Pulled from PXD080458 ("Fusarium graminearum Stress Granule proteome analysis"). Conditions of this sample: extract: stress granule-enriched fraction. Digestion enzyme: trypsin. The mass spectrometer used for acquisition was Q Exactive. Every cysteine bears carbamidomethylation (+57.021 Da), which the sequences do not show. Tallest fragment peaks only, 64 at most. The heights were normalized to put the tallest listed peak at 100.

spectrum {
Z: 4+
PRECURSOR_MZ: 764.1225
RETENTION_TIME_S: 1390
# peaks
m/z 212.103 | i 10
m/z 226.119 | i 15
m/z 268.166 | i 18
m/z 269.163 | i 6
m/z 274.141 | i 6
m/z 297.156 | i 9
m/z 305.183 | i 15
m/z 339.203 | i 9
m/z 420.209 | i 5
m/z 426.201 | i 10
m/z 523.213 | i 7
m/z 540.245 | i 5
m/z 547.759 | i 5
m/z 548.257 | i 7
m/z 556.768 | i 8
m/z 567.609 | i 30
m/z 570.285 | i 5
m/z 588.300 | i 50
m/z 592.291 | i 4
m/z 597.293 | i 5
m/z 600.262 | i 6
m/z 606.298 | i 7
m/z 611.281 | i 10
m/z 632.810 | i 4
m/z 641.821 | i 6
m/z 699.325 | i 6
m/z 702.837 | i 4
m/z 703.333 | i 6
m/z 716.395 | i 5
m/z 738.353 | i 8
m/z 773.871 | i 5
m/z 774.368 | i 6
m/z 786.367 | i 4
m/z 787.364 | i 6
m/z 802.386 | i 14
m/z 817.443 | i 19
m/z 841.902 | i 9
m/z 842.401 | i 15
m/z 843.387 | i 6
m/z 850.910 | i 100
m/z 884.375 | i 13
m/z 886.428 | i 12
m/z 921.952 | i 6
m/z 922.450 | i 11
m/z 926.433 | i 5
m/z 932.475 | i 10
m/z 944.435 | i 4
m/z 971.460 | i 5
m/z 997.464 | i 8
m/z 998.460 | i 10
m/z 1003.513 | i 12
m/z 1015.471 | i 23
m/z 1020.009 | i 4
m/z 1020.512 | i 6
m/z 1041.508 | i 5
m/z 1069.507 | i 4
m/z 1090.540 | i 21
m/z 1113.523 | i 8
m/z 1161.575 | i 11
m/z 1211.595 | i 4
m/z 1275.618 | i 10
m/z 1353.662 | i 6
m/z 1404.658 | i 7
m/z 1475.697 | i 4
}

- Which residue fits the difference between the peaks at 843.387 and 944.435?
  The spacing comes out at 101.048. That corresponds to threonine (T), residue mass 101.048.

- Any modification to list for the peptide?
  No modification to report.

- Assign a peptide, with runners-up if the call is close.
  NPTSAEKDTAPVAAPGAAENASADTKPADSAK
Match probability: 0.99
Competing matches: -

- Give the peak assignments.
  850.910,y18++
588.300,y6+
567.609,y18+++
1015.471,b10+
1090.540,y11+
817.443,y8+
268.166,internal-APV
842.401,y18-NH3++
226.119,internal-APG
305.183,y3+
802.386,y17++
886.428,y19++
1003.513,y10+
922.450,y20++ isotope
1161.575,y12+
1275.618,y13+
212.103,b2+
426.201,internal-PGAAE
932.475,y9+
998.460,b10-H2O+ isotope
339.203,internal-APVA
297.156,internal-AAPG
841.902,y18-H2O++
997.464,b10-H2O+
738.353,y15++
556.768,b11++
1404.658,y14+
548.257,b11-NH3++
606.298,b12++
921.952,y20++
774.368,y16++ isotope
703.333,y14++ isotope
600.262,b6+
1020.512,y22++ isotope
641.821,b13++
1353.662,b14+
843.387,b8+
773.871,y16++
570.285,y6-H2O+
716.395,y7+
926.433,b9-H2O+
420.209,y4+
597.293,b12-H2O++
540.245,internal-PGAAEN
547.759,b11-H2O++
1020.009,y22++
1211.595,b12+
702.837,y14++
1475.697,y15+
632.810,b13-H2O++
944.435,b9+

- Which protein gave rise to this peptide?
  Protein phosphatase 2C homolog 2 (FUG_LOCUS35054, A0A2H3FTD4, Gibberella zeae), residues 393 to 424.